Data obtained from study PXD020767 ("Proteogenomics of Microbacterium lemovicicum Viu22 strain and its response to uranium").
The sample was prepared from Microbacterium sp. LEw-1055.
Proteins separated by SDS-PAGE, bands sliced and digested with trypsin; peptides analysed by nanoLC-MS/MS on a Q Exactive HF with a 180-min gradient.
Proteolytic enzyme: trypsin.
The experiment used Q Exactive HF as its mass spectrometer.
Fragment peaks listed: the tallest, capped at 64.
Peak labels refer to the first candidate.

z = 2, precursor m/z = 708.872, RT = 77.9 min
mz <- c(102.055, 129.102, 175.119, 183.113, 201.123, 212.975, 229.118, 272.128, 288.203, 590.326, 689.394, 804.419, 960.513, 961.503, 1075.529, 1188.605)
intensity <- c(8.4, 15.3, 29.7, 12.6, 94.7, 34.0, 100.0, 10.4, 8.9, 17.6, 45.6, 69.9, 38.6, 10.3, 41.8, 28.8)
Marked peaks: 102.055 = Imm-E, 175.119 = y1, 201.123 = a2, 229.118 = b2, 590.326 = y5, 689.394 = y6, 804.419 = y7, 960.513 = y9, 1075.529 = y10
Match: VELDGVDVSTLNR, high, 99%
PTMs: none | Chemical formula: C59H101N17O23 | Theoretical neutral mass: 1415.7256 Da | Explained intensity: 79% | Bonds covered: 7 of 12 | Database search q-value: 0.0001 | Precursor neutral mass: 1415.729 Da | Order taken from the database: V1-E2, G5-V6, S9-N12